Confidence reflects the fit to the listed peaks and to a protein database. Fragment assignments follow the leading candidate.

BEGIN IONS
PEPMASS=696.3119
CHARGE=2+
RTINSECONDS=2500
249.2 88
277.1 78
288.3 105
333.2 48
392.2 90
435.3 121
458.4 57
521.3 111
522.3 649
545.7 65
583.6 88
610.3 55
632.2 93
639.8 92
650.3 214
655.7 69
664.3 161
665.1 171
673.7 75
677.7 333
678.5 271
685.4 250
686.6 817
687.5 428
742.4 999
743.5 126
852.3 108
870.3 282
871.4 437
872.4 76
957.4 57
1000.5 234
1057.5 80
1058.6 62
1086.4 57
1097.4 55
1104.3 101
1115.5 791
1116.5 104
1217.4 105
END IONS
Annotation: 288.3: y2; 435.3: y3; 522.3: y4; 685.4: y5; 742.4: y6; 871.4: y7; 1000.5: y8; 1115.5: y9; 639.8: y10++; 277.1: b2; 392.2: b3; 521.3: b4; 650.3: b5; 870.3: b7; 957.4: b8; 1104.3: b9; 1217.4: b10; 1097.4: y9-H2O; 632.2: b5-H2O; 852.3: b7-H2O; 1086.4: b9-H2O; 249.2: a2; 743.5: y6 isotope; 872.4: y7 isotope; 1116.5: y9 isotope
Leading candidate: LYDEEGYSM(ox)LR, 0.99
Mods: oxidation on M9
Molecular formula: C60H90N14O22S
Calculated mass: 1390.6075 Da
Explained intensity: 66%
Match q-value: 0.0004
Precursor neutral mass: 1390.609 Da

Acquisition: Taxonomy: Magallana gigas. Sample details: material: gill mitochondria. The digest was prepared with trypsin. The fragments were produced by CID. Fragment tolerance: 0.5 m/z.